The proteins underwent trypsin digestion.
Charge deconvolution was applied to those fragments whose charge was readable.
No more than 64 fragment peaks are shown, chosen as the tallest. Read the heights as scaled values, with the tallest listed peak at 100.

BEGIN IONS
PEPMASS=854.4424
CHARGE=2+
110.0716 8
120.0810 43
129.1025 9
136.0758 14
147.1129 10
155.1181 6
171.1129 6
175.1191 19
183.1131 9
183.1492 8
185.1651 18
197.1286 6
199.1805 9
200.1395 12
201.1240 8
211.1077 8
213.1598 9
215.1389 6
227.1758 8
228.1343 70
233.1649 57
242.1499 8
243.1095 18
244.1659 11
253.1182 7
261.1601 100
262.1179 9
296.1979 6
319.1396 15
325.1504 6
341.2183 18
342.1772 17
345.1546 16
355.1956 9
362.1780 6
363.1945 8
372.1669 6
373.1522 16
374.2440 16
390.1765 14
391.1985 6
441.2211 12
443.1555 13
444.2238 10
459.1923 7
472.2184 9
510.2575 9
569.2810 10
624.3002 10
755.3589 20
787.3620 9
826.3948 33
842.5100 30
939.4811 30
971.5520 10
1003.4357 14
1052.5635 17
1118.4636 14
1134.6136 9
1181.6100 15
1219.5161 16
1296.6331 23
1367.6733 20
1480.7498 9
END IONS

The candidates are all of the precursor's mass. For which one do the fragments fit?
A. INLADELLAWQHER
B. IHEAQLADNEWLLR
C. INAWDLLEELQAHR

(A)
Totals of matched b and y ions: 13 for A, 1 for B and 3 for C.

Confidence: 0.99
What each peak is: [(110.0716, "imm H"), (175.1191, "y1"), (200.1395, "a2"), (211.1077, "b2-17"), (228.1343, "b2"), (341.2183, "b3"), (441.2211, "y3"), (510.2575, "b5-17"), (569.2810, "y4"), (755.3589, "y5"), (826.3948, "y6"), (939.4811, "y7"), (1052.5635, "y8"), (1181.6100, "y9"), (1296.6331, "y10"), (1367.6733, "y11"), (1480.7498, "y12")]